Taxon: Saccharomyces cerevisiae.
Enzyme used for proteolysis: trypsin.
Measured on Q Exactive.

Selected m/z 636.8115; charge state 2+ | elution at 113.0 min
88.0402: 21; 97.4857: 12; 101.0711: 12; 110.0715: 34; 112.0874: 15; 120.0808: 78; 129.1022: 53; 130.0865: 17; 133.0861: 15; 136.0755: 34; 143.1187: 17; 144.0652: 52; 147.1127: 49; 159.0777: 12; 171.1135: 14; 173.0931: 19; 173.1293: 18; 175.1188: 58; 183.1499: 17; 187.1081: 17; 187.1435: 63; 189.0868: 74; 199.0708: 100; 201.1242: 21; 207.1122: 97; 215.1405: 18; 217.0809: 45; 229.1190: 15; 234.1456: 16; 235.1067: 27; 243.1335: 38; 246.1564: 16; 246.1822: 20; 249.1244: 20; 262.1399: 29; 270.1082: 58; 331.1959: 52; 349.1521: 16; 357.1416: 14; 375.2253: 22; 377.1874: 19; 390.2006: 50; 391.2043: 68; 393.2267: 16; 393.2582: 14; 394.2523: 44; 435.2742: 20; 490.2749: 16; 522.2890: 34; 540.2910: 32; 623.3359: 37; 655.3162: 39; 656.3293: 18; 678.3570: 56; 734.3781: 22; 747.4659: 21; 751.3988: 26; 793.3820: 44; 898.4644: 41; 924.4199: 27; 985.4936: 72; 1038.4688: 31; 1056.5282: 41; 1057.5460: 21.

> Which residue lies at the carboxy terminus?
Lysine, K.

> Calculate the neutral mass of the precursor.
In daltons, 1271.608, from (m/z − 1.00728) × 2.

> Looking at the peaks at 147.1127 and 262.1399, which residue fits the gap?
The difference is 115.0272, which corresponds to aspartate (D), residue mass 115.0269.

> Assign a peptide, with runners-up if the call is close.
- DTASFQTFLDK, probability 0.99

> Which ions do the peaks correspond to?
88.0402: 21 a1; 97.4857: 12 ?; 101.0711: 12 immonium Q; 110.0715: 34 ?; 112.0874: 15 ?; 120.0808: 78 immonium F; 129.1022: 53 y1-H2O; 130.0865: 17 y1-NH3; 133.0861: 15 ?; 136.0755: 34 ?; 143.1187: 17 ?; 144.0652: 52 ?; 147.1127: 49 y1; 159.0777: 12 ?; 171.1135: 14 ?; 173.0931: 19 ?; 173.1293: 18 ?; 175.1188: 58 ?; 183.1499: 17 ?; 187.1081: 17 ?; 187.1435: 63 ?; 189.0868: 74 a2; 199.0708: 100 b2-H2O; 201.1242: 21 ?; 207.1122: 97 ?; 215.1405: 18 ?; 217.0809: 45 b2; 229.1190: 15 ?; 234.1456: 16 ?; 235.1067: 27 ?; 243.1335: 38 ?; 246.1564: 16 ?; 246.1822: 20 ?; 249.1244: 20 ?; 262.1399: 29 y2; 270.1082: 58 b3-H2O; 331.1959: 52 ?; 349.1521: 16 ?; 357.1416: 14 b4-H2O; 375.2253: 22 y3; 377.1874: 19 ?; 390.2006: 50 ?; 391.2043: 68 ?; 393.2267: 16 ?; 393.2582: 14 ?; 394.2523: 44 ?; 435.2742: 20 ?; 490.2749: 16 ?; 522.2890: 34 y4; 540.2910: 32 ?; 623.3359: 37 y5; 655.3162: 39 ?; 656.3293: 18 ?; 678.3570: 56 ?; 734.3781: 22 y6-NH3; 747.4659: 21 ?; 751.3988: 26 y6; 793.3820: 44 ?; 898.4644: 41 y7; 924.4199: 27 ?; 985.4936: 72 y8; 1038.4688: 31 ?; 1056.5282: 41 y9; 1057.5460: 21 ?.

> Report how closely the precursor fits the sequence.
Theoretical m/z 636.8090; mass error +4.0 ppm.

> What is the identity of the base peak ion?
Assignment for m/z 199.0708: b2-H2O, i.e. the first 2 residues (DT), charge 1+ after loss of water.

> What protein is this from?
U3 small nucleolar RNA-associated protein 10 (UTP10, P42945), residues 461 to 471.